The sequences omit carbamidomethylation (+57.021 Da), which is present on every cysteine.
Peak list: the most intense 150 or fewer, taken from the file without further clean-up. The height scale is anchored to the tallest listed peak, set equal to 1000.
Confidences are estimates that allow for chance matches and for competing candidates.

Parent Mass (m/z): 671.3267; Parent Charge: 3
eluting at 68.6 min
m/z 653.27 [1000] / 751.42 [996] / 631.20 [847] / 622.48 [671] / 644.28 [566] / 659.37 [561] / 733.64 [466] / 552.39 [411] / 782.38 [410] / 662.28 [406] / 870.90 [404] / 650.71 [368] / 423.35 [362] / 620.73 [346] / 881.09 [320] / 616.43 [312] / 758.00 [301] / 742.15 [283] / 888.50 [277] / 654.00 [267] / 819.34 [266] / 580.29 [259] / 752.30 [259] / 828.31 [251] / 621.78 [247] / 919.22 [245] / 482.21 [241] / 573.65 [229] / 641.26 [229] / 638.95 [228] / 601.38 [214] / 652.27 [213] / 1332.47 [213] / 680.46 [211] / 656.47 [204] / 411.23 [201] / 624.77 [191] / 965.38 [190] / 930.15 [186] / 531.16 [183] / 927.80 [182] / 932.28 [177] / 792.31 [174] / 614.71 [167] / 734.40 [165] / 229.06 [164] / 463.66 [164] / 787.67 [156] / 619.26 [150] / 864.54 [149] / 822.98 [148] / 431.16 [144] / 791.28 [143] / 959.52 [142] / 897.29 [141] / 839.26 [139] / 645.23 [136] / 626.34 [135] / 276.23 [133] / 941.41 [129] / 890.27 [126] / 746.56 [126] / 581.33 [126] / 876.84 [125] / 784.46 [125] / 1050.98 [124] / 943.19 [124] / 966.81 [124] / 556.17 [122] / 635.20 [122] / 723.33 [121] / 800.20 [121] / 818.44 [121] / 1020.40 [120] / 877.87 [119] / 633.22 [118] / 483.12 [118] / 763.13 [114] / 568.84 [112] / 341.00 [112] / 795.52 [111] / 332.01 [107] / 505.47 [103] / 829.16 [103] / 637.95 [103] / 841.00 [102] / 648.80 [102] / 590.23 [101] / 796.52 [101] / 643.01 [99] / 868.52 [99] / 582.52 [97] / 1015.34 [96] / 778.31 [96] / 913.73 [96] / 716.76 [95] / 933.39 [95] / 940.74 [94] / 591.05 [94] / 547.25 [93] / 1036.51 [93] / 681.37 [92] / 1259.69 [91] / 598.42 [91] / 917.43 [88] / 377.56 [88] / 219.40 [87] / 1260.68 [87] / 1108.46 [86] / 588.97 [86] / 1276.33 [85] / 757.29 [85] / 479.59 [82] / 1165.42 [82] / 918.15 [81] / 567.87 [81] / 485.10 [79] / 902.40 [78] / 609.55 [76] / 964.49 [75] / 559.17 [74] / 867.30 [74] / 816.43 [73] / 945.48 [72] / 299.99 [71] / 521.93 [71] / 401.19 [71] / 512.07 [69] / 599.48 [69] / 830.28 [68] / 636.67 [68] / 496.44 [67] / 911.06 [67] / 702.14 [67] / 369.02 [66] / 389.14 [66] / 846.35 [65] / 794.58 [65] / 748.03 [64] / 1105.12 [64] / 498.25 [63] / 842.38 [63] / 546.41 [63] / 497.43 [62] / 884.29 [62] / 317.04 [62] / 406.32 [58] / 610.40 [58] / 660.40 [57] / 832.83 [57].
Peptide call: MSLVMAWVETIAQEM(ox)TR - firm
Modified residues: oxidation on M15
Elemental formula: C86H142N22O27S3
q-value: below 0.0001
Residues the ladder does not order: M1-L3, V4-W7, V8-T10, T16-R17
Peak assignments:
276.23 y2
406.32 y3-NH3
423.35 y3
552.39 y4
622.48 b11-H2O++
631.20 b11++
680.46 y5
681.37 y5 isotope
751.42 y6
752.30 y6 isotope
795.52 b14++
819.34 b7
841.00 y14++
864.54 y7

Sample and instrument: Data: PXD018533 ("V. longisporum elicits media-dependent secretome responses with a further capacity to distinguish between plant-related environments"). Taxon: Verticillium longisporum. Sample details: strain: Vl43; material: culture supernatant (exoproteome); medium: simulated xylem medium; time: 4 days in test medium after 4 days pre-culture. The digest was prepared with trypsin. The fragmentation method was CID, and the measurements were made on LTQ Orbitrap Velos. Fragment m/z values are accurate only to about 0.5.